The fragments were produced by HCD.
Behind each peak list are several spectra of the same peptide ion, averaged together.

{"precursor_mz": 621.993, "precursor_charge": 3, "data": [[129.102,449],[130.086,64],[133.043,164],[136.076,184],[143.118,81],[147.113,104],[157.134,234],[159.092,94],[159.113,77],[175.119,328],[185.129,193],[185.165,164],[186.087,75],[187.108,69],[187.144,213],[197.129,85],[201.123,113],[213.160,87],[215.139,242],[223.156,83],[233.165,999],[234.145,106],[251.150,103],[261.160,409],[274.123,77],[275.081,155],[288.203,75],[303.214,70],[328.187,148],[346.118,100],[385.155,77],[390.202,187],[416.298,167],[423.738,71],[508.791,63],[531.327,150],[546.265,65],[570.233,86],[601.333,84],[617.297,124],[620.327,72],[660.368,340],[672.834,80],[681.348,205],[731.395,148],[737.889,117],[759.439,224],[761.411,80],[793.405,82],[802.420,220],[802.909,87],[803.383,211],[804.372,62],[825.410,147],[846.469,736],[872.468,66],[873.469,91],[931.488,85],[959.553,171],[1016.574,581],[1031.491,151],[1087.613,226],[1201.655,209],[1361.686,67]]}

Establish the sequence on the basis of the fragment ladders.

A precursor at m/z 621.993 with charge 3+ means a neutral mass of 1862.957 Da.

Reading from the C-terminal end, the y series starts at water plus a proton (19.018):
y1 175.119: +156.101 = R
y2 303.214: +128.095 = K
y3 416.298: +113.084 = L/I
y4 531.327: +115.029 = D
y5 660.368: +129.041 = E
y6 759.439: +99.071 = V
y7 846.469: +87.030 = S
y8 959.553: +113.084 = L/I
y9 1016.574: +57.021 = G
y10 1087.613: +71.039 = A
y11 1201.655: +114.042 = N
y? 1361.686: +160.031 = tentatively C + G, order unknown
From the last y ion to the intact peptide (MH+): 502.28 = a stretch that the mass alone does not identify

Start at 1.007 (a proton) and follow the b series from the N-terminus:
b2 261.160: +260.153 = tentatively F + L/I, order unknown
b3 390.202: +129.042 = E

From b 390.202, y 1361.686 and the neutral mass: 113.08 = L/I

Partial sequence: <260.153>EL<160.031>NAGLSVEDLKR. I and L are not distinguished.

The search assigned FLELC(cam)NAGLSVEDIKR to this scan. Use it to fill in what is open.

260.153: FL, 260.152 by calculation
160.031: C(cam), 160.031 by calculation
Total: 1862.956 Da calculated, 1862.957 Da from the precursor.

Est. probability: 99%
Peak annotations: 133.043 (imm C(cam)); 159.113 (int(SV-CO)); 175.119 (y1); 186.087 (int(NA)); 187.108 (int(SV)); 201.123 (int(LS)); 233.165 (a2); 261.160 (b2); 274.123 (int(LC(cam))); 275.081 (int(C(cam)N)); 303.214 (y2); 346.118 (int(C(cam)NA)); 390.202 (b3); 416.298 (y3); 423.738 (y7^2); 508.791 (y9^2); 531.327 (y4); 601.333 (y11^2); 660.368 (y5); 672.834 (y12-NH3^2); 681.348 (y12^2); 737.889 (y13^2); 759.439 (y6); 793.405 (y14-H2O^2); 846.469 (y7); 959.553 (y8); 1016.574 (y9); 1087.613 (y10); 1201.655 (y11); 1361.686 (y12)